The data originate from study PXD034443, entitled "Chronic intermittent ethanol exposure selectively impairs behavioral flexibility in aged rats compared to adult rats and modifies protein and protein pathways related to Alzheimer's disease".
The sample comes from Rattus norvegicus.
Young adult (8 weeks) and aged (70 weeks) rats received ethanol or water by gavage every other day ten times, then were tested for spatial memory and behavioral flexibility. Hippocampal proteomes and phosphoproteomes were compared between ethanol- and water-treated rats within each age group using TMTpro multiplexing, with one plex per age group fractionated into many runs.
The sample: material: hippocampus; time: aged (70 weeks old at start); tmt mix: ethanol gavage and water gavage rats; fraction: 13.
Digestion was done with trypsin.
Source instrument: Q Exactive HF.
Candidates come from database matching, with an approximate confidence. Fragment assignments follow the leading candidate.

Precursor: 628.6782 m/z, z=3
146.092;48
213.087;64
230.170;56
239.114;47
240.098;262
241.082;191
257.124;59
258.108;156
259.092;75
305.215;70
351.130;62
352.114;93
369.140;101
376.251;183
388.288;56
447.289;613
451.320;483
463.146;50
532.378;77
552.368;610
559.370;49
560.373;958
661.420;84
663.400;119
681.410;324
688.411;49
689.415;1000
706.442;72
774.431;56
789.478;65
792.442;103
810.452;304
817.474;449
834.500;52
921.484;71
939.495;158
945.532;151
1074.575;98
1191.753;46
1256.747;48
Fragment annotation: 451.320 (y1 +K[+304.2071]); 552.368 (y2 +T); 681.410 (y3 +E); 810.452 (y4 +E); 939.495 (y5 +E); 376.251 (b1 +[+304.2071]-A); 447.289 (b2 +A); 560.373 (b3 +L); 689.415 (b4 +E); 817.474 (b5 +Q); 945.532 (b6 +Q); 1074.575 (b7 +E); 663.400 (y3-H2O); 792.442 (y4-H2O); 921.484 (y5-H2O); 532.378 (a3); 661.420 (a4); 789.478 (a5); 240.098 (int EQ-H2O); 241.082 (int EE-H2O); 257.124 (int QQ); 258.108 (int EQ); 259.092 (int EE); 305.215 (intact tag)
Peptide candidates:
- [+304.2071]-AALEQQEEETK[+304.2071] (confidence 0.99)
PTMs: a TMTpro tag on the N-terminus and a TMTpro tag on K11; Theoretical neutral mass: 1883.0133 Da; Precursor error: -0.3 ppm; Bond coverage: 10 of 10; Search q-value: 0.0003; Protein: KN motif and ankyrin repeat domains 4 (Kank4, D4A6X3); Residues: 381-391; Observed mass: 1883.013 Da; Order not fixed by the main ion series: none